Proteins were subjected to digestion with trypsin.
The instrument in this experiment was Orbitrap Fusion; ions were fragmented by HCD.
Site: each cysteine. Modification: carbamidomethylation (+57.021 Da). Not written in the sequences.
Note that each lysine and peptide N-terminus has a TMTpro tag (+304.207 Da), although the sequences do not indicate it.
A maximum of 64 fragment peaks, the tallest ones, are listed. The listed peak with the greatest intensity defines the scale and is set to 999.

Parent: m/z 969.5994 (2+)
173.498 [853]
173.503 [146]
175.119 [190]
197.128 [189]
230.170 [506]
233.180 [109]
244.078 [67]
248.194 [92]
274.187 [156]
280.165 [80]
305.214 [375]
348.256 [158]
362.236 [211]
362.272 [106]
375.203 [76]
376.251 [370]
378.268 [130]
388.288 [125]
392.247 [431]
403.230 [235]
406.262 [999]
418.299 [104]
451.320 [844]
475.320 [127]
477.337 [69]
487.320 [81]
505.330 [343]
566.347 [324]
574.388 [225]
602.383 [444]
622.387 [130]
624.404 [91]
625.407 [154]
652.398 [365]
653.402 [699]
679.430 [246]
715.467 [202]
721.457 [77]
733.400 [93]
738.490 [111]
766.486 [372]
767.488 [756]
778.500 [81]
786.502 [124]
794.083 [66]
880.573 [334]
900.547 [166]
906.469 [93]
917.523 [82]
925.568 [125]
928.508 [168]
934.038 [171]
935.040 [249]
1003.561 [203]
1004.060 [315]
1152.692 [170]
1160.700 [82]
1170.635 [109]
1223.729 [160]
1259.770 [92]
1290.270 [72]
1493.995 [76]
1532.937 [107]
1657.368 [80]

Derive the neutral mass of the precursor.
By the relation M = (m/z − 1.00728) × 2, M is 1937.184 Da.

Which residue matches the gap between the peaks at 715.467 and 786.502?
The peaks are 71.035 apart, matching alanine (A) with residue mass 71.037.

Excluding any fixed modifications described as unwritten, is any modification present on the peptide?
The answer is no.

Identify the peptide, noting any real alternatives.
* TPVIAGGIFVIDK (prob. 0.95)

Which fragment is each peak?
406.262 = b1 | 451.320 = y1 | 602.383 = b3 | 305.214 = intact tag | 566.347 = y2 | 679.430 = y3 | 574.388 = a3 | 715.467 = b4 | 1152.692 = y8 | 900.547 = b7 | 1223.729 = y9 | 378.268 = a1 | 475.320 = a2 | 925.568 = y5 | 786.502 = b5 | 1532.937 = y12 | 1259.770 = b10 | 1160.700 = b9 | 778.500 = y4 | 375.203 = GGIF internal

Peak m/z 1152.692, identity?
The ion at m/z 1152.692 is y8, corresponding to the last 8 residues (GGIFVIDK), charge 1+.

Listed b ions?
b1, b3, b4, b5, b7, b9 and b10.

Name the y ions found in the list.
y1, y2, y3, y4, y5, y8, y9 and y12.

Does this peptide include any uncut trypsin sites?
The peptide contains none.